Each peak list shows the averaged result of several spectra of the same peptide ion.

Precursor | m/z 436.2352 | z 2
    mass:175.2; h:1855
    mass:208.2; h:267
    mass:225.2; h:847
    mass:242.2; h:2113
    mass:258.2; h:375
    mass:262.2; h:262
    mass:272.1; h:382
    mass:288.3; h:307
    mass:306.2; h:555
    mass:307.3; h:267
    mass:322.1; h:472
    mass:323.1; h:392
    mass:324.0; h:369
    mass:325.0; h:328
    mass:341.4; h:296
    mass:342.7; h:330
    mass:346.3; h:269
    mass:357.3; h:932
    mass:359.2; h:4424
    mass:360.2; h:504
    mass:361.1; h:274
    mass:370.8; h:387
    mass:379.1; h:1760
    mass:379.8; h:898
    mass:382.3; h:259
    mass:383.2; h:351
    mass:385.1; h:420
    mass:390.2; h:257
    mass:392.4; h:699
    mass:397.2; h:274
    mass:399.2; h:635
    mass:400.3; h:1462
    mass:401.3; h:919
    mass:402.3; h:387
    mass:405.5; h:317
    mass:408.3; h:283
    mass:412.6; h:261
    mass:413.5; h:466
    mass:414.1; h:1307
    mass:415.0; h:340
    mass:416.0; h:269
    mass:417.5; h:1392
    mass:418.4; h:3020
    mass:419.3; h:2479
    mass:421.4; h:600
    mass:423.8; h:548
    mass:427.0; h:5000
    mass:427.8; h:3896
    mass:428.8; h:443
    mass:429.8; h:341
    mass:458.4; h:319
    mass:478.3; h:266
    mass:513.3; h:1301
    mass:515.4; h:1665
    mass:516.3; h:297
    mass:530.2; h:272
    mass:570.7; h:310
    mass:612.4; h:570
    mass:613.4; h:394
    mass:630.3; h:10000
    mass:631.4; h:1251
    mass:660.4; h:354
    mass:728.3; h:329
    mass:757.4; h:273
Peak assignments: 175.2 is y1 | 225.2 is b2-NH3 | 242.2 is b2 | 262.2 is y2 | 357.3 is b3 | 359.2 is y3 | 360.2 is y3 13C | 379.8 is y7²⁺ | 397.2 is b4-NH3 | 414.1 is b4 | 415.0 is b4 13C | 427.0 is parent-H2O²⁺ | 458.4 is y4 | 513.3 is b5 | 515.4 is y5 | 516.3 is y5 13C | 612.4 is y6-H2O | 630.3 is y6 | 631.4 is y6 13C
Suggested sequence: LQDGVPSR
Confidence: almost certain
Formula: C36H62N12O13 | Intensity explained: 54% | Backbone bonds with an ion: 7 of 7

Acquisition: organism=Rattus norvegicus. Frag. method: CID. Expect fragment mass errors of up to 0.5 m/z.